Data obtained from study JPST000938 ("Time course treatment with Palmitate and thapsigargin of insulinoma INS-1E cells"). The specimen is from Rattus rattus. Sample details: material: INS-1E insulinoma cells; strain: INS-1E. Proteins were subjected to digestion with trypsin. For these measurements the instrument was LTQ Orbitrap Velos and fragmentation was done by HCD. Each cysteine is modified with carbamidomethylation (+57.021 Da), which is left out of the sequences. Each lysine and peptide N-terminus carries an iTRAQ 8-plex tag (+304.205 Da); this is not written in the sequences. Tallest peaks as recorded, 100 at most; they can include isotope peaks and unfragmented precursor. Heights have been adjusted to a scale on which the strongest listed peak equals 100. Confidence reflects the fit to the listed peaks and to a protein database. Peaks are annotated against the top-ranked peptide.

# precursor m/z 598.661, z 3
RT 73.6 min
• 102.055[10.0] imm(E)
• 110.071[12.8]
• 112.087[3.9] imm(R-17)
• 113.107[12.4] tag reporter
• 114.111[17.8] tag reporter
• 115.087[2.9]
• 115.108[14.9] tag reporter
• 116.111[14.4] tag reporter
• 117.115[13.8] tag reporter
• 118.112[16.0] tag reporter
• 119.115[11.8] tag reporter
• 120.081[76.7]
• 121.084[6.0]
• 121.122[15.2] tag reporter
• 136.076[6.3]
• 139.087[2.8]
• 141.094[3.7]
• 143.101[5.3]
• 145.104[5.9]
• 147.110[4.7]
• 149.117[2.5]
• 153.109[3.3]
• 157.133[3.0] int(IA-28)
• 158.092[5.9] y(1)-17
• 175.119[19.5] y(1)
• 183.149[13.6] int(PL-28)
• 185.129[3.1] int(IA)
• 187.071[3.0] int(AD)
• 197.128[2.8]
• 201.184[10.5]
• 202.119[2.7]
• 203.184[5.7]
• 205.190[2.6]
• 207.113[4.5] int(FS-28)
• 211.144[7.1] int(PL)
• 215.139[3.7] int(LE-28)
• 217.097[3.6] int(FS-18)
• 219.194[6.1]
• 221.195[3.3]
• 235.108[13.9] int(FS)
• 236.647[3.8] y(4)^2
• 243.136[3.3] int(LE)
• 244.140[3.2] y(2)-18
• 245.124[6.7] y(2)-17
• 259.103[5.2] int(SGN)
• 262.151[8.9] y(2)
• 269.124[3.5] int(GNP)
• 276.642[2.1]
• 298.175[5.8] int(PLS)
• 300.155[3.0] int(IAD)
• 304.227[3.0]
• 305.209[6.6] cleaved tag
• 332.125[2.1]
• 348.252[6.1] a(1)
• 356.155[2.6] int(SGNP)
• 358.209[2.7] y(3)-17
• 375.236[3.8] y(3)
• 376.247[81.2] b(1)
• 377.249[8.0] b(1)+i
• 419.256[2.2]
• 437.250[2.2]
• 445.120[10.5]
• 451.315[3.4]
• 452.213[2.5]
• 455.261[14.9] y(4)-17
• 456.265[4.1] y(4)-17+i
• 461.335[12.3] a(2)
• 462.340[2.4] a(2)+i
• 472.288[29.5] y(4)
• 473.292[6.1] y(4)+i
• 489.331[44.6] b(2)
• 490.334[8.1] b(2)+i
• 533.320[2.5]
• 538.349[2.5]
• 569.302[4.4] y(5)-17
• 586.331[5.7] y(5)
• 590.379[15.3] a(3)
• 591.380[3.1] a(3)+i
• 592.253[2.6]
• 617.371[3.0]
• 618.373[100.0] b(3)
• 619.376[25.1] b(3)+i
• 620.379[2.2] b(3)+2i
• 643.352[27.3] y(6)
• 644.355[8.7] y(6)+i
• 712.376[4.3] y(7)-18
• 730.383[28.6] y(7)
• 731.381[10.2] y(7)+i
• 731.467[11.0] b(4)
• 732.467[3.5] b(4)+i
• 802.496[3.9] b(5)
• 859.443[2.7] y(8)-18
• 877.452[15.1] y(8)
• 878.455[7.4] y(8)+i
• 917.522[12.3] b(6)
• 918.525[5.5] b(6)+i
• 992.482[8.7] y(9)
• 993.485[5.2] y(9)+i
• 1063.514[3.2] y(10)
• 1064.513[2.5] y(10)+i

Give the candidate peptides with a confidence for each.
ALEIADFSGNPLSR, 99%

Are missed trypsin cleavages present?
No site was missed.

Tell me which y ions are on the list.
y1, y2, y3, y4, y5, y6, y7, y8, y9 and y10.

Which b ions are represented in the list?
b1, b2, b3, b4, b5 and b6.